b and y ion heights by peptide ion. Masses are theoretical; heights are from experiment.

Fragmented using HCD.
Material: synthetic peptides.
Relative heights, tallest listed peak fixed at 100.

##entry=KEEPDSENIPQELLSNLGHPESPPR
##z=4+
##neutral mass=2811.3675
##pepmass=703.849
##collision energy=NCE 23
175.1190, 6 [y1]
387.1874, 3 [b3]
465.1960, 8 [b8²⁺]
521.7380, 8 [b9²⁺]
552.2833, 4 [y10²⁺]
585.2991, 6 [y5]
590.9760, 100 [y16³⁺]
595.7993, 16 [y11²⁺]
628.6707, 4 [y17³⁺]
652.3413, 19 [y12²⁺]
682.3519, 11 [y6]
708.8834, 14 [y13²⁺]
755.3570, 5 [b13²⁺]
773.4046, 15 [y14²⁺]
809.4031, 4 [y22³⁺]
837.4339, 6 [y15²⁺]
885.9603, 59 [y16²⁺]
929.3847, 26 [b8]
1042.4688, 30 [b9]

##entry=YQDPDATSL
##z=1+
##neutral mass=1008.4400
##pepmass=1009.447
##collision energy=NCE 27
219.1339, 1 [y2]
292.1292, 8 [b2]
320.1816, 2 [y3]
391.2187, 1 [y4]
407.1561, 17 [b3]
504.2089, 2 [b4]
506.2457, 1 [y5]
603.2985, 100 [y6]
619.2358, 10 [b5]
690.2729, 58 [b6]
718.3254, 42 [y7]
791.3206, 74 [b7]
846.3840, 2 [y8]
878.3527, 22 [b8]

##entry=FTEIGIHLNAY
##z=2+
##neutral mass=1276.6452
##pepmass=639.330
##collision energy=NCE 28
182.0812, 58 [y1]
249.1234, 100 [b2]
253.1183, 32 [y2]
367.1612, 5 [y3]
378.1660, 65 [b3]
399.7109, 1 [b7²⁺]
450.7505, 3 [y8²⁺]
456.2529, 2 [b8²⁺]
480.2453, 5 [y4]
491.2500, 11 [b4]
513.2744, 14 [b9²⁺]
515.2719, 3 [y9²⁺]
548.2715, 9 [b5]
548.7929, 12 [b10²⁺]
565.7957, 6 [y10²⁺]
617.3042, 50 [y5]
661.3555, 4 [b6]
730.3882, 12 [y6]
787.4097, 98 [y7]
798.4145, 10 [b7]
900.4938, 68 [y8]
911.4985, 8 [b8]
1025.5415, 21 [b9]
1029.5364, 90 [y9]
1096.5786, 21 [b10]
1130.5841, 33 [y10]

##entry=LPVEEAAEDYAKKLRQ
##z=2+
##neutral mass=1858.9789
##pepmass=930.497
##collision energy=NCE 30
147.0764, 12 [y1]
211.1441, 94 [b2]
303.1775, 19 [y2]
310.2125, 26 [b3]
416.2616, 25 [y3]
439.2551, 39 [b4]
544.3566, 41 [y4]
568.2977, 28 [b5]
611.3329, 15 [y10²⁺]
639.3348, 15 [b6]
646.8515, 10 [y11²⁺]
672.4515, 30 [y5]
711.3728, 9 [y12²⁺]
743.4886, 33 [y6]
775.8941, 32 [y13²⁺]
825.4283, 22 [y14²⁺]
873.9547, 80 [y15²⁺]
906.5519, 100 [y7]

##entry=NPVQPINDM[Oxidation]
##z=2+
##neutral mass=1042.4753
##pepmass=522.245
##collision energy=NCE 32
166.0532, 100 [y1]
212.1030, 19 [b2]
281.0802, 18 [y2]
311.1714, 31 [b3]
439.2299, 20 [b4]

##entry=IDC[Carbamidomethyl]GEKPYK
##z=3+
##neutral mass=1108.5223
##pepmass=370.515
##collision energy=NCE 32
147.1128, 41 [y1]
204.1181, 2 [y3²⁺]
229.1183, 5 [b2]
310.1761, 24 [y2]
361.1976, 5 [y6²⁺]
407.2289, 100 [y3]
441.2129, 36 [y7²⁺]
482.2157, 1 [b8²⁺]
498.7264, 21 [y8²⁺]
535.3239, 25 [y4]
664.3665, 6 [y5]
721.3879, 69 [y6]
881.4186, 3 [y7]

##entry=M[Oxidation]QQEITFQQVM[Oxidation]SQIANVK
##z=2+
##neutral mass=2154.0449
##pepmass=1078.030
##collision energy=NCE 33
147.1128, 8 [y1]
246.1812, 7 [y2]
276.1013, 68 [b2]
360.2242, 24 [y3]
404.1598, 54 [b3]
431.2613, 47 [y4]
533.2025, 100 [b4]
544.3453, 19 [y5]
646.2865, 25 [b5]
672.4039, 7 [y6]
747.3342, 9 [b6]
759.4359, 29 [y7]
906.4713, 39 [y8]
1005.5397, 19 [y9]
1133.5983, 18 [y10]
1261.6569, 19 [y11]
1408.7253, 18 [y12]
1509.7729, 29 [y13]

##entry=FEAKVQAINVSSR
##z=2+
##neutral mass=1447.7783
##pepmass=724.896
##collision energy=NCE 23
175.1190, 3 [y1]
262.1510, 4 [y2]
277.1183, 19 [b2]
348.1554, 15 [b3]
349.1830, 8 [y3]
448.2514, 5 [y4]
476.2504, 19 [b4]
501.2744, 2 [b9²⁺]
551.3224, 31 [y10²⁺]
562.2944, 25 [y5]
575.3188, 39 [b5]
586.8409, 100 [y11²⁺]
651.3622, 8 [y12²⁺]
675.3784, 17 [y6]
703.3774, 16 [b6]
746.4155, 35 [y7]
774.4145, 10 [b7]
874.4741, 77 [y8]
887.4985, 10 [b8]
973.5425, 61 [y9]
1001.5414, 3 [b9]
1100.6099, 3 [b10]
1101.6375, 7 [y10]
1172.6746, 8 [y11]

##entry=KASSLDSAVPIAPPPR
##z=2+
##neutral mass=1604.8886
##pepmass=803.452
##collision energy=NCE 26
175.1190, 2 [y1]
200.1394, 4 [b2]
272.1717, 3 [y2]
287.1714, 2 [b3]
369.2245, 2 [y3]
466.2773, 47 [y4]
487.2875, 10 [b5]
537.3143, 9 [y5]
602.3144, 17 [b6]
689.3464, 3 [b7]
747.4512, 100 [y7]
760.3835, 12 [b8]
846.5196, 17 [y8]
859.4520, 53 [b9]
917.5567, 8 [y9]
1004.5887, 23 [y10]
1119.6157, 23 [y11]
1140.6259, 21 [b12]
1232.6997, 9 [y12]
1406.7638, 8 [y14]
1477.8009, 4 [y15]

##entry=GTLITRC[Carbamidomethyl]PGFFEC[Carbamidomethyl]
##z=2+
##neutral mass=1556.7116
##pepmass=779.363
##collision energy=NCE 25
159.0764, 2 [b2]
179.0485, 100 [y1]
272.1605, 18 [b3]
308.0911, 42 [y2]
385.2445, 16 [b4]
455.1595, 50 [y3]
478.7527, 1 [b9²⁺]
486.2922, 8 [b5]
552.2869, 20 [b10²⁺]
602.2279, 6 [y4]
625.8212, 25 [b11²⁺]
642.3933, 49 [b6]
643.7864, 9 [y10²⁺]
690.3425, 41 [b12²⁺]
700.3285, 10 [y11²⁺]
756.3021, 66 [y6]
802.4240, 81 [b7]
899.4767, 6 [b8]
916.3328, 33 [y7]
956.4982, 17 [b9]
1072.4338, 23 [y8]
1103.5667, 87 [b10]
1173.4816, 72 [y9]
1250.6350, 67 [b11]
1286.5657, 20 [y10]
1379.6776, 46 [b12]
1399.6497, 2 [y11]

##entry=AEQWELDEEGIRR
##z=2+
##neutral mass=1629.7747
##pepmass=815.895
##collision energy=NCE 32
175.1190, 62 [y1]
201.0870, 33 [b2]
329.1456, 72 [b3]
331.2201, 4 [y2]
380.2090, 47 [y6²⁺]
437.7225, 7 [y7²⁺]
494.2645, 34 [y8²⁺]
501.3256, 36 [y4]
515.2249, 24 [b4]
558.7858, 11 [y9²⁺]
630.3682, 20 [y5]
644.2675, 25 [b5]
651.8255, 40 [y10²⁺]
715.8548, 87 [y11²⁺]
757.3515, 12 [b6]
759.4108, 100 [y6]
780.3761, 13 [y12²⁺]
872.3785, 18 [b7]
874.4377, 16 [y7]
987.5218, 18 [y8]
1001.4211, 6 [b8]
1116.5643, 16 [y9]
1130.4636, 3 [b9]
1302.6437, 8 [y10]
1456.6703, 25 [b12]

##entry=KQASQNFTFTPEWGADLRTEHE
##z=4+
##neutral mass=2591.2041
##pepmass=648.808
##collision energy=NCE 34
110.0708, 18 [imm H]
148.0604, 15 [y1]
257.1608, 3 [b2]
285.1194, 20 [y2]
328.1979, 5 [b3]
329.1694, 6 [b6²⁺]
392.7010, 31 [y6²⁺]
402.7036, 7 [b7²⁺]
414.1619, 2 [y3]
415.2299, 2 [b4]
453.2274, 10 [b8²⁺]
480.5565, 14 [y12³⁺]
514.2391, 14 [y13³⁺]
514.2438, 14 [y9²⁺]
515.2096, 4 [y4]
526.7616, 2 [b9²⁺]
543.2885, 17 [b5]
577.2855, 5 [b10²⁺]
607.2834, 42 [y10²⁺]
657.3315, 42 [b6]
671.3107, 5 [y5]
671.8047, 16 [y11²⁺]
720.3311, 100 [y12²⁺]
770.8550, 22 [y13²⁺]
784.3948, 29 [y6]
804.3999, 17 [b7]
844.3892, 5 [y14²⁺]
894.9130, 4 [y15²⁺]
899.4218, 12 [y7]
905.4476, 11 [b8]
970.4589, 8 [y8]
1027.4803, 38 [y9]
1052.5160, 5 [b9]
1213.5596, 27 [y10]
1342.6022, 6 [y11]
1439.6550, 6 [y12]